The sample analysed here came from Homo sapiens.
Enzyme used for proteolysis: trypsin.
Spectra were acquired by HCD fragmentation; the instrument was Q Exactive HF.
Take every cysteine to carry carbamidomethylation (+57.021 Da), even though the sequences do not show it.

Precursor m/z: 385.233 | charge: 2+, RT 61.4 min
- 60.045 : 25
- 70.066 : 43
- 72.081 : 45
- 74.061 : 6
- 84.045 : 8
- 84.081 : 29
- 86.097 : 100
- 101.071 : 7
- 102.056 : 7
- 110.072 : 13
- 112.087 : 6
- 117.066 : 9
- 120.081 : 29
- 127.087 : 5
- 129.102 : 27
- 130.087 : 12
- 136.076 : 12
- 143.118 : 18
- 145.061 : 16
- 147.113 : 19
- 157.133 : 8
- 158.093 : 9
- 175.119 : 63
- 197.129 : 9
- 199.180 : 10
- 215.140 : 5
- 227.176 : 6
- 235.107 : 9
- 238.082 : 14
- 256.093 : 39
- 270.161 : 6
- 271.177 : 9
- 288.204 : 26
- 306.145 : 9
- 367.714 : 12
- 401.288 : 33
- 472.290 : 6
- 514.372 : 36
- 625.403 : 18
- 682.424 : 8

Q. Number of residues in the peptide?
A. The peptide has 7 residues.

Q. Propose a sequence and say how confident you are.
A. SGE[Dehydrated]LLLR
Certainty: 0.90

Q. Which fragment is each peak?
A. 175.119 = y1+; 288.204 = y2+; 401.288 = y3+; 514.372 = y4+; 625.403 = y5+; 682.424 = y6+; 145.061 = b2+; 256.093 = b3+; 158.093 = y1-NH3+; 271.177 = y2-NH3+; 238.082 = b3-H2O+; 60.045 = a1+; 117.066 = a2+; 199.180 = LL-CO internal; 227.176 = LL internal; 86.097 = imm. L/I; 112.087 = imm. R-NH3

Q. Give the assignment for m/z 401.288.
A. The ion at m/z 401.288 is y3+, corresponding to the last 3 residues (LLR), charge 1+.